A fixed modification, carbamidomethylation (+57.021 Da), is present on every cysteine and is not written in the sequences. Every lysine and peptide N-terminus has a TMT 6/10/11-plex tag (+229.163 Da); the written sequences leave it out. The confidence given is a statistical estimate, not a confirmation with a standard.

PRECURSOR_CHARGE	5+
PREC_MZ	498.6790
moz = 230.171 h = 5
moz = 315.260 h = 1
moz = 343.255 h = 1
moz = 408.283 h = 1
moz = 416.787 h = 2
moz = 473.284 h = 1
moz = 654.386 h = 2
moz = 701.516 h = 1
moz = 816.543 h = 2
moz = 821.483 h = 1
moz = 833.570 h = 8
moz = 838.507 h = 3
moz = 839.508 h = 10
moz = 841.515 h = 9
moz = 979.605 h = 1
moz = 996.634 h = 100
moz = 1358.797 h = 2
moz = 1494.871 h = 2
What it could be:
#1 EGPHTHLKPPDYSVAVQR, tentative
Precursor neutral mass: 2488.359 Da
Interpreted peaks:
473.284,y4
1358.797,b8
230.171,intact tag

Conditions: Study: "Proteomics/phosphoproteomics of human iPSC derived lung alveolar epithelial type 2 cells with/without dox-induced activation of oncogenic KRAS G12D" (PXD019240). Organism of origin: Homo sapiens. Recorded for this sample: strain: iPSC line with NKX2-1 GFP and SFTPC tdTomato reporters; material: iPSC-derived alveolar epithelial type 2 cells; genotype: doxycycline-inducible KRAS G12D in AAVS1; extract: whole proteome; tmt mix: doxycycline vs vehicle. The peptides result from digestion with trypsin. Mass spectrometer: Q Exactive HF-X. Charge deconvolution was applied to those fragments whose charge was readable.